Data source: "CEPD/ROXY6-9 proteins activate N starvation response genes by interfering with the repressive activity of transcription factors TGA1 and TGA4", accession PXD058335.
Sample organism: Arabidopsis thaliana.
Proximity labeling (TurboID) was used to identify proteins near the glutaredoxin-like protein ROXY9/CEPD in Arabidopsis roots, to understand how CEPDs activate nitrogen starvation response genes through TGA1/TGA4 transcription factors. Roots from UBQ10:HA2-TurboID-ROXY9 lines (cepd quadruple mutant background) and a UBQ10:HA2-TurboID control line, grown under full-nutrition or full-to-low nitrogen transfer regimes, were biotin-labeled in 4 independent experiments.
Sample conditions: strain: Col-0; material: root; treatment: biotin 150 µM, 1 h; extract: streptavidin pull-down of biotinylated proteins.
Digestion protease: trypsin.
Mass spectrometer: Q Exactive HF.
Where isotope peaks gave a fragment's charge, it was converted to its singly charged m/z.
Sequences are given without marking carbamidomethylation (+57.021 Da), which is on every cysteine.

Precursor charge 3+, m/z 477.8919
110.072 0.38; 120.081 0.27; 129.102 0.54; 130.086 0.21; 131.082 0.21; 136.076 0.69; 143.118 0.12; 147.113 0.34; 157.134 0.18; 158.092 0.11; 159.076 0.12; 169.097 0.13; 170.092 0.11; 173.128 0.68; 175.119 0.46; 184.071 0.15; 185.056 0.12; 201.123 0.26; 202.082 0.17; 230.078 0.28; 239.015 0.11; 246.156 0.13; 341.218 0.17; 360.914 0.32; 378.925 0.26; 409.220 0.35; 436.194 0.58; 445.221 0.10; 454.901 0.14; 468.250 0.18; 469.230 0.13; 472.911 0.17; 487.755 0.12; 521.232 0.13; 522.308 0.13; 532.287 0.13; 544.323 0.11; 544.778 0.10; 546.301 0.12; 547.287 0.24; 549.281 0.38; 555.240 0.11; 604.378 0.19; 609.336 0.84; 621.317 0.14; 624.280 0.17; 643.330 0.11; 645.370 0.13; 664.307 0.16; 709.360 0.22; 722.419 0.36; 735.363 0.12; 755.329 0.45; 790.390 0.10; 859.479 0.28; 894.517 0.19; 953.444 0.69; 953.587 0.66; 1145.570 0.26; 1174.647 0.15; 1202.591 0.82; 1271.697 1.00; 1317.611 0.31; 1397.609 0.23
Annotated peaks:
y5 609.336
y11 1202.591
Imm-Y 136.076
y1 175.119
Imm-H 110.072
y6 722.419
y3 409.220
y12 1317.611
b2 230.078
y7 859.479
y10 1145.570
a2 202.082
y2 246.156
y4 522.308
y8²⁺ 487.755
y1-NH3 158.092
y9²⁺ 544.778
Peptide call: NDGGNDHISLYAR (0.99)
Elemental formula: C59H90N20O22; Calculated monoisotopic mass: 1430.6539 Da; Mass error: +0.0 ppm; Intensity explained: 34%; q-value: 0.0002; Precursor neutral mass: 1430.654 Da; Order taken from the database: none